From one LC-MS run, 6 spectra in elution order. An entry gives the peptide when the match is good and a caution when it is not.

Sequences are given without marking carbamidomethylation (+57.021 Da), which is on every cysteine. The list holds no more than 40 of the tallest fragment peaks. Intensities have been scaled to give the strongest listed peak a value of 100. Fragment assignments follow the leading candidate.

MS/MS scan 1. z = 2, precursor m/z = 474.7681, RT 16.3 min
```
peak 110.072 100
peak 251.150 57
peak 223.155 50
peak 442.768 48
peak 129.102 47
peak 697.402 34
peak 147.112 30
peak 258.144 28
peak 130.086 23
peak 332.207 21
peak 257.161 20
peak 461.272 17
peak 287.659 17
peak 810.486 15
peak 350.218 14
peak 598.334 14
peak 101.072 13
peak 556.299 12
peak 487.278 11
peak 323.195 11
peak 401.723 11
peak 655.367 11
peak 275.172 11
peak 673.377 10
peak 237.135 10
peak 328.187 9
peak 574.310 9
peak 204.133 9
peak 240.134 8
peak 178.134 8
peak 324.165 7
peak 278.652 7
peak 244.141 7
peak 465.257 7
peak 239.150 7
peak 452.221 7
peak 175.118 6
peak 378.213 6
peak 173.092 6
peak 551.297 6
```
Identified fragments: Imm-Q (101.07); y1-H2O+ (129.10); y1-NH3+ (130.09); y1+ (147.11); b2-H2O+ (240.13); y2-H2O+ (257.16); b2+ (258.14); y2+ (275.17); b6++ (401.72); prec-CH4SO++ (442.77)
Candidate sequences: {"KERM[+15.9949]LQK": "45%"}

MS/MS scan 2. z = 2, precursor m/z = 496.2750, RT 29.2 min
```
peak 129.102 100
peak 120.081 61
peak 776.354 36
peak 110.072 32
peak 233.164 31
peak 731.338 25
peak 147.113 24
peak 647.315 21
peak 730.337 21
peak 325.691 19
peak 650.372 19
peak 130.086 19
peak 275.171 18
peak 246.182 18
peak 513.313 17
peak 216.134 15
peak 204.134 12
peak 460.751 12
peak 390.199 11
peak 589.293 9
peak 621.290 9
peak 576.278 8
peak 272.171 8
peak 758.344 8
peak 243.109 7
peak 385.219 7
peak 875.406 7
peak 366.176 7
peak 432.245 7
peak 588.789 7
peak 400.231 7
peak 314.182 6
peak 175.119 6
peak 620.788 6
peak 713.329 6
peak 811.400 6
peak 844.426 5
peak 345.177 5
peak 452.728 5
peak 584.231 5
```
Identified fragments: y1-H2O+ (129.10); y1-NH3+ (130.09); y1+ (147.11); b2+ (216.13); b3+ (345.18)
Candidate sequences: {"KSEAAETKK": "35%", "RGMTVEGLK with an M+1 precursor": "10%"}
The evidence is split between these peptides.

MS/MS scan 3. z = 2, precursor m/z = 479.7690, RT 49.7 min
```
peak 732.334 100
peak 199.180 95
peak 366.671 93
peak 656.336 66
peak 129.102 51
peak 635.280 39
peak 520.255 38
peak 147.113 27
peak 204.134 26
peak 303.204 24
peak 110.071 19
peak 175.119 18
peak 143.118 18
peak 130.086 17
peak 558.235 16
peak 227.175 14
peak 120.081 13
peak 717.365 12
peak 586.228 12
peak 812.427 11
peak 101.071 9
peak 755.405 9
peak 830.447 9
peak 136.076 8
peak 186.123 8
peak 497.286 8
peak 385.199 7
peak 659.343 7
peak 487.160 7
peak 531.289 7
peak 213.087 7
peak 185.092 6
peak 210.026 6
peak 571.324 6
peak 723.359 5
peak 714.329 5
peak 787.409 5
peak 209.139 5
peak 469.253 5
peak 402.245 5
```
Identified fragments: none made
Candidate sequences: unidentified

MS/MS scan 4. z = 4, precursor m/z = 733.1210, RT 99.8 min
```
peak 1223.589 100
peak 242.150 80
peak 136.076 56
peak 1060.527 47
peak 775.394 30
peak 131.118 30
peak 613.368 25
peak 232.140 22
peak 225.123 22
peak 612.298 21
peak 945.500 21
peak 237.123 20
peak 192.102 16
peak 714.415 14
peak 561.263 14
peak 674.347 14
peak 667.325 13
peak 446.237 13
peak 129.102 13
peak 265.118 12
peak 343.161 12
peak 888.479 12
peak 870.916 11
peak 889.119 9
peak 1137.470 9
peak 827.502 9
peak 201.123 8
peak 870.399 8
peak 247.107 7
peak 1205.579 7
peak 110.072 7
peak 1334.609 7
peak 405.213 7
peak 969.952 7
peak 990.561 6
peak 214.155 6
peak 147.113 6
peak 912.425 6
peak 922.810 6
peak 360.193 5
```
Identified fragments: none made
Candidate sequences: no confident match

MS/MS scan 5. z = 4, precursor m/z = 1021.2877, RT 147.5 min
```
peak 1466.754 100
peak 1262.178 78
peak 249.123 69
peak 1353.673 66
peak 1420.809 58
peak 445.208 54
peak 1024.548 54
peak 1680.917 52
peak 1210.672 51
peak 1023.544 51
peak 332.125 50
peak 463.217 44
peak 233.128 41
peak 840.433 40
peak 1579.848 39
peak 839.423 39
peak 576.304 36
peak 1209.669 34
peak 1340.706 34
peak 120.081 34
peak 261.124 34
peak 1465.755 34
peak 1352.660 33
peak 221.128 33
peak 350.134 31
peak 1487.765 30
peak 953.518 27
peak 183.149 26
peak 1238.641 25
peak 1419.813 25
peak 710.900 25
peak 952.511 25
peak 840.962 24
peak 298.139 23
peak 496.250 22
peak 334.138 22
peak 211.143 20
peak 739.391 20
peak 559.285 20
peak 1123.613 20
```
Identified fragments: none made
Candidate sequences: none found
A peptide near this m/z would explain some peaks: DFSLILDDVAITELSFSR, 2+, precursor 1021.03. Ions: b3+ (350.13); b4+ (463.22); y4+ (496.25); b5+ (576.30); y7+ (839.42); y8+ (952.51); y9+ (1023.54); y13+ (1465.76)

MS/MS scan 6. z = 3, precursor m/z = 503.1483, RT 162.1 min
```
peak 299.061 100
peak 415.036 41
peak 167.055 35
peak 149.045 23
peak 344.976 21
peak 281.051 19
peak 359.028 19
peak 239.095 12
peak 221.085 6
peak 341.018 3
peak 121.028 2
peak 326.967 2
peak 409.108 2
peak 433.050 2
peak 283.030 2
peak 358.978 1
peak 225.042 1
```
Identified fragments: none made
Candidate sequences: none found

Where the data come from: The sample was sourced from Mus musculus. Sample conditions: genotype: wild type; material: forebrain; extract: integral membrane fraction (carbonate-extracted); time: adult. Digestion enzyme: trypsin.